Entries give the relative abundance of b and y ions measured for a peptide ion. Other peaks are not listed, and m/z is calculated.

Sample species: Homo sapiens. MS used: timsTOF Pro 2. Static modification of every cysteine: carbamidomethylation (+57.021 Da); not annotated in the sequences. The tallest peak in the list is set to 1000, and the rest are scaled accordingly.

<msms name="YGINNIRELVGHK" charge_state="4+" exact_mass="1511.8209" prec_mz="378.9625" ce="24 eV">
<mz>334.176 480.749 533.312 590.333 682.388 831.447 951.573 960.490</mz>
<int>433 1000 701 902 598 451 768 79</int>
<ion>"b3" "b8(2+)" "y9(2+)" "y10(2+)" "y6" "b7" "y8" "b8"</ion>
</msms>

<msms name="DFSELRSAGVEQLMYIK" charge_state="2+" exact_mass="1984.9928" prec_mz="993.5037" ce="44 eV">
<mz>667.385 795.443 835.394 906.432 963.453 1062.521 1238.645 1432.707 1563.747</mz>
<int>1000 371 705 933 933 810 552 238 552</int>
<ion>"y5" "y6" "b7" "b8" "b9" "b10" "y11" "b13" "b14"</ion>
</msms>

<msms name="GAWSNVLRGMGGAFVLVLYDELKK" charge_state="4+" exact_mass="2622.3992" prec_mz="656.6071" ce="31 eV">
<mz>517.334 615.289 632.361 747.932 752.380 776.443 795.425 908.509 1007.577 1054.600 1072.536 1120.661 1129.557</mz>
<int>574 420 330 636 602 864 1000 523 244 352 477 489 557</int>
<ion>"y4" "b6" "y5" "y13(2+)" "b15(2+)" "y14(2+)" "y6" "y7" "y8" "y19(2+)" "b10" "y9" "b11"</ion>
</msms>

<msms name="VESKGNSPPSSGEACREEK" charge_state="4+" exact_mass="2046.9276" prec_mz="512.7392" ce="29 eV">
<mz>533.235 576.751 615.310 625.278 673.804 702.342 792.367 802.852 978.431 1065.463 1249.548 1346.600</mz>
<int>1000 840 331 461 408 343 272 615 172 385 497 325</int>
<ion>"y9(2+)" "y10(2+)" "b6" "y11(2+)" "y12(2+)" "b7" "y6" "y15(2+)" "y8" "y9" "y11" "y12"</ion>
</msms>

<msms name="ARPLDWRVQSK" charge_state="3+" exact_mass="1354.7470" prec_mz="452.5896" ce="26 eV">
<mz>228.146 277.158 362.203 402.230 448.248 497.783 553.309 561.812 739.389 803.452 1031.563 1209.649</mz>
<int>522 683 522 1000 267 344 645 444 339 428 389 439</int>
<ion>"b2" "b5(2+)" "y3" "y6(2+)" "b7(2+)" "b8(2+)" "b5" "b9(2+)" "b6" "y6" "y8" "b10"</ion>
</msms>

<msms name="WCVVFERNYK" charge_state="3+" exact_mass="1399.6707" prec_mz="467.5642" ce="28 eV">
<mz>310.176 347.117 428.719 446.186 478.253 527.788 580.320 607.803 692.323 709.363 856.431 955.500 1054.568</mz>
<int>354 297 602 264 471 378 508 720 167 370 1000 675 187</int>
<ion>"y2" "b2" "y6(2+)" "b3" "y7(2+)" "y8(2+)" "y4" "y9(2+)" "b5" "y5" "y6" "y7" "y8"</ion>
</msms>

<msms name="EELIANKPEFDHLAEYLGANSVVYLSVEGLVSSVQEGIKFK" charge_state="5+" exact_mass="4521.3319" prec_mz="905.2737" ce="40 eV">
<mz>294.181 485.261 592.382 696.398 721.424 760.920 810.454 849.483 853.970 910.512 950.460 992.044 1035.513 1035.583 1041.578 1071.031 1091.112 1122.615 1128.053 1171.569 1171.599 1191.649 1221.684 1270.637 1286.626</mz>
<int>512 302 290 1000 364 451 673 704 605 401 580 586 500 426 358 444 969 216 679 741 549 370 271 438 586</int>
<ion>"y2" "b4" "y5" "y13(2+)" "y6" "y14(2+)" "y15(2+)" "y7" "y16(2+)" "y17(2+)" "b16(2+)" "y18(2+)" "b18(2+)" "y9" "y19(2+)" "b19(2+)" "y20(2+)" "y10" "b20(2+)" "b21(2+)" "b10" "y22(2+)" "y11" "b23(2+)" "b11"</ion>
</msms>

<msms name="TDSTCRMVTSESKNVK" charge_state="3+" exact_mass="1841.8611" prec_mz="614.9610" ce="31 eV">
<mz>446.740 570.245 575.351 721.293 770.385 791.426 813.901 848.885 871.414 892.473</mz>
<int>470 287 354 243 227 159 1000 454 550 243</int>
<ion>"y8(2+)" "b10(2+)" "y5" "b6" "y13(2+)" "y7" "y14(2+)" "b15(2+)" "y15(2+)" "y8"</ion>
</msms>

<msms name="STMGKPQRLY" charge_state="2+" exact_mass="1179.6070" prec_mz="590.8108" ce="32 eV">
<mz>295.165 377.149 451.266 505.244 579.325 602.297 676.378 804.473 861.494 886.456 992.535 999.540</mz>
<int>137 68 107 144 141 52 1000 156 492 121 252 160</int>
<ion>"y2" "b4" "y3" "b5" "y4" "b6" "y5" "y6" "y7" "b8" "y8" "b9"</ion>
</msms>

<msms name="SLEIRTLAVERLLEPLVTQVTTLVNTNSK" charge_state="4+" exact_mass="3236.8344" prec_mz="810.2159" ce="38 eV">
<mz>348.188 438.743 449.235 489.267 492.298 563.278 662.347 700.399 747.954 775.431 812.475 813.483 876.479 917.543 967.078 977.526 985.562 1017.602 1076.595 1081.631 1112.631 1131.165 1181.689 1232.213 1288.755</mz>
<int>435 646 484 411 471 366 760 309 374 504 521 455 386 521 1000 768 325 630 260 402 683 386 468 73 102</int>
<ion>"y3" "y8(2+)" "y4" "y9(2+)" "b9(2+)" "y5" "y6" "b6" "b13(2+)" "y7" "b14(2+)" "b7" "y8" "b16(2+)" "b17(2+)" "y9" "y18(2+)" "b18(2+)" "y10" "b19(2+)" "b10" "b20(2+)" "b21(2+)" "b22(2+)" "b23(2+)"</ion>
</msms>

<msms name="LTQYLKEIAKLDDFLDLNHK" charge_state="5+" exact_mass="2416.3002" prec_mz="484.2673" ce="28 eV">
<mz>398.215 615.312 626.326 679.359 739.410 876.483 1001.505 1060.604</mz>
<int>1000 972 454 787 926 833 769 528</int>
<ion>"y3" "y10(2+)" "y5" "y11(2+)" "y6" "b7" "y8" "b9"</ion>
</msms>

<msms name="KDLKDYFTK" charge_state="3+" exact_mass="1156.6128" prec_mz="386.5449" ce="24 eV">
<mz>248.160 357.213 395.229 457.753 485.308 515.266 558.292 600.335 673.319 801.414</mz>
<int>407 177 1000 580 391 538 458 395 407 365</int>
<ion>"y2" "b3" "y3" "y7(2+)" "b4" "y8(2+)" "y4" "b5" "y5" "y6"</ion>
</msms>

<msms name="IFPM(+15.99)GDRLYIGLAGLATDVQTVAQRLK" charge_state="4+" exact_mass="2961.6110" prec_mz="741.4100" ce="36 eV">
<mz>261.160 272.682 357.735 472.288 521.822 544.357 555.276 579.336 615.394 629.859 640.329 665.378 714.462 721.920 750.431 760.900 785.949 815.510 842.491 871.002 903.485 927.544 943.568 946.482 1042.637 1109.545 1157.664 1222.629 1229.693 1258.711 1279.650 1329.749 1442.833</mz>
<int>324 574 507 99 503 243 317 236 239 437 426 303 282 331 387 377 834 1000 317 605 155 331 384 85 430 236 225 275 327 317 222 412 162</int>
<ion>"b2" "y4(2+)" "y6(2+)" "y8(2+)" "y9(2+)" "y4" "b9(2+)" "y10(2+)" "y5" "y11(2+)" "b11(2+)" "y12(2+)" "y6" "y13(2+)" "y14(2+)" "b14(2+)" "y15(2+)" "y7" "y16(2+)" "y17(2+)" "b17(2+)" "y18(2+)" "y8" "b8" "y9" "b9" "y10" "b10" "y23(2+)" "y11" "b11" "y12" "y13"</ion>
</msms>

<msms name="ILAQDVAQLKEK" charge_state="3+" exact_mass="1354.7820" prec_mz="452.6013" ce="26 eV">
<mz>227.175 276.155 358.719 404.250 408.253 465.766 517.334 541.298 565.314 621.856 640.366 645.393 716.430 815.499 839.462 930.525 1058.584</mz>
<int>565 650 616 435 769 1000 401 593 785 599 294 616 311 373 446 305 277</int>
<ion>"b2" "y2" "y6(2+)" "y3" "y7(2+)" "y8(2+)" "y4" "b5" "y10(2+)" "y11(2+)" "b6" "y5" "y6" "y7" "b8" "y8" "y9"</ion>
</msms>